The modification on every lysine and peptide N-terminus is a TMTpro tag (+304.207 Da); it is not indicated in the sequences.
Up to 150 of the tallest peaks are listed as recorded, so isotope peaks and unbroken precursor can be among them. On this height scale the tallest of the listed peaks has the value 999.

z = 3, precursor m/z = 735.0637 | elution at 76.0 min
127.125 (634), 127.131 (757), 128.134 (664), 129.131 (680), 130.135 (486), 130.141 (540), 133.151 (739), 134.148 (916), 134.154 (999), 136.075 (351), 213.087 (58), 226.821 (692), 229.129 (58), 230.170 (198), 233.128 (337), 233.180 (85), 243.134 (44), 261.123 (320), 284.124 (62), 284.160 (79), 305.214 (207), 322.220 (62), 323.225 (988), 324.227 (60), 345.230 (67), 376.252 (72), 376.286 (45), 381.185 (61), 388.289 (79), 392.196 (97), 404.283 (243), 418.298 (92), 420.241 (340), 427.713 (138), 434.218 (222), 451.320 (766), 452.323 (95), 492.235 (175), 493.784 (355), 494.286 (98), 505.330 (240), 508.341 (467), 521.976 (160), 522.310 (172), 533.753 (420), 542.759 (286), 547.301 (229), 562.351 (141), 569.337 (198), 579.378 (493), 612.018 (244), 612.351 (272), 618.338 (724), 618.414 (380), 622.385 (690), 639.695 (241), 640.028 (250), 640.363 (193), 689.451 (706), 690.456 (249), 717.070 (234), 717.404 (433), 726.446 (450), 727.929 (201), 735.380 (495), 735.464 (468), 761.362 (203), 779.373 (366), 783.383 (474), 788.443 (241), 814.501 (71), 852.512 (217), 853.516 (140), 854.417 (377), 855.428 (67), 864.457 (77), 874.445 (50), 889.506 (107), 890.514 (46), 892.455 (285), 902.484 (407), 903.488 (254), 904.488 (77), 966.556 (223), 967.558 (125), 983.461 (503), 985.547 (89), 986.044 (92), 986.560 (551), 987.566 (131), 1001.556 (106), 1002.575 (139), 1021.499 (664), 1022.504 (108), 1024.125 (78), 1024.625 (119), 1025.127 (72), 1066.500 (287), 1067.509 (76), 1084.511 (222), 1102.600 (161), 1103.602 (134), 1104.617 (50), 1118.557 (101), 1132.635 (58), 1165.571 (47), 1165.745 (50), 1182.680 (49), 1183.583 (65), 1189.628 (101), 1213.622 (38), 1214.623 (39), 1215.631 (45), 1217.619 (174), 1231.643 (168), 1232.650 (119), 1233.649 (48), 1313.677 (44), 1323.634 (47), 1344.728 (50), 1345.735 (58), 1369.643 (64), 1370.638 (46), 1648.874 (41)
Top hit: N(+0.98)EETLEPVPYFQK (prob. 0.99)
Modified residues: deamidation on N1; Elemental formula: C89[13C]14H157N17[15N]4O31; Calculated monoisotopic mass: 2202.1705 Da; Precursor mass error: -0.6 ppm; Share of listed intensity explained: 41%; Bond coverage: 10 of 12; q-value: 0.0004; Observed mass: 2202.169 Da
Assigned peaks: y1 (451.320) | y2 (579.378) | y3 (726.446) | y4 (889.506) | y5 (986.560) | y5^2 (493.784) | y7 (1182.680) | b1 (420.241) | b4 (779.373) | b5 (892.455) | b6 (1021.499) | b7 (1118.557) | b8 (1217.619) | y2-NH3 (562.351) | b4-H2O (761.362) | b5-H2O (874.445) | a5 (864.457) | a8 (1189.628) | imm. Y (136.075) | cleaved tag (305.214) | reporter ion (127.125) | reporter ion (127.131) | reporter ion (128.134) | reporter ion (129.131) | reporter ion (130.135) | reporter ion (130.141) | reporter ion (133.151) | reporter ion (134.148) | reporter ion (134.154) | y1 isotope (452.323) | y5^2 isotope (494.286) | y4 isotope (890.514) | y5 isotope (987.566) | b6 isotope (1022.504)

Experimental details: For digestion, trypsin was used. Source instrument: Orbitrap Fusion Lumos.